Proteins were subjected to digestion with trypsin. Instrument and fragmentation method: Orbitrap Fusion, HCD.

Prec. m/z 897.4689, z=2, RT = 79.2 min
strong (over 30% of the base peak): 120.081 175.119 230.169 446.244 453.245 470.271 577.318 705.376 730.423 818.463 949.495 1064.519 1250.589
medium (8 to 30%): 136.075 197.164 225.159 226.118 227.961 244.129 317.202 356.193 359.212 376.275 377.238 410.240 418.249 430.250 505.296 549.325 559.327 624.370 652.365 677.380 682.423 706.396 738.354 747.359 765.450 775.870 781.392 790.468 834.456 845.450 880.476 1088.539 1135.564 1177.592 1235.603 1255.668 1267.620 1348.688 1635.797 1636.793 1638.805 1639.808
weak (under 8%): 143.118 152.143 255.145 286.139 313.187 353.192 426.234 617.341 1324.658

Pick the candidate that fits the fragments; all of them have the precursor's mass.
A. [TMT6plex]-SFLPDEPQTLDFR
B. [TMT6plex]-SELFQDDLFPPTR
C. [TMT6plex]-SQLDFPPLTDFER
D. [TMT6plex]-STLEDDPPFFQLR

Choose B, [TMT6plex]-SELFQDDLFPPTR. The matched b and y ions number 2 for A, 15 for B, 2 for C and 3 for D.

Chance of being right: 0.99
Peak assignments: 175.119 [y1], 470.271 [y4], 617.341 [y5], 730.423 [y6], 845.450 [y7], 1088.539 [y9], 1235.603 [y10], 1348.688 [y11], 317.202 [b1], 446.244 [b2], 559.327 [b3], 706.396 [b4], 834.456 [b5], 1177.592 [b8], 1324.658 [b9], 356.193 [y3-NH3], 453.245 [y4-NH3], 418.249 [a2], 120.081 [immonium F], 230.169 [intact tag]